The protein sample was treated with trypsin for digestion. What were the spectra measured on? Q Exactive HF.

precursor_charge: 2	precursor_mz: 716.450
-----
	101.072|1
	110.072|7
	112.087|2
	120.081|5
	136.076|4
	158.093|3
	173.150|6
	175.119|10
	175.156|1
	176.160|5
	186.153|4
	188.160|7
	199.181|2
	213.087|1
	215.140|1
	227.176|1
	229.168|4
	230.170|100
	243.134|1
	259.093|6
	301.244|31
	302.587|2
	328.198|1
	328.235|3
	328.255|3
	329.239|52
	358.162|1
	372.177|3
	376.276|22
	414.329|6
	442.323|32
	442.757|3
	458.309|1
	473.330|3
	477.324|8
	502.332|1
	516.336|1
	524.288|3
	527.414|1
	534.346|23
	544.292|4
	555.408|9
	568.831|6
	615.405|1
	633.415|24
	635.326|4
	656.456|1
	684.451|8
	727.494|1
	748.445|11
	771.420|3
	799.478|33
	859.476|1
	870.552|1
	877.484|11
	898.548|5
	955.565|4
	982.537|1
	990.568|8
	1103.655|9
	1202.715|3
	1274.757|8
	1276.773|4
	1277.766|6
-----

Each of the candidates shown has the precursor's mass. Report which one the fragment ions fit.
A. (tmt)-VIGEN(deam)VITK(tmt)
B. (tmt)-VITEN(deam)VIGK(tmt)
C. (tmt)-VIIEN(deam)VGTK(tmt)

Option C.

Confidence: 0.99
Peak assignments: internal II-CO (199.181) | internal IE-CO (215.140) | internal II (227.176) | cleaved tag (230.170) | internal IE (243.134) | a(1) (301.244) | b(1) (329.239) | internal IEN(deam) (358.162) | y(1) (376.276) | a(2) (414.329) | b(2) (442.323) | y(2) (477.324) | y(3)-H2O (516.336) | a(3) (527.414) | y(3) (534.346) | b(3) (555.408) | y(4)-H2O (615.405) | y(4) (633.415) | a(4) (656.456) | b(4) (684.451) | y(5) (748.445) | b(5) (799.478) | y(6)-H2O (859.476) | a(6) (870.552) | y(6) (877.484) | b(6) (898.548) | b(7) (955.565) | y(7) (990.568) | y(8) (1103.655)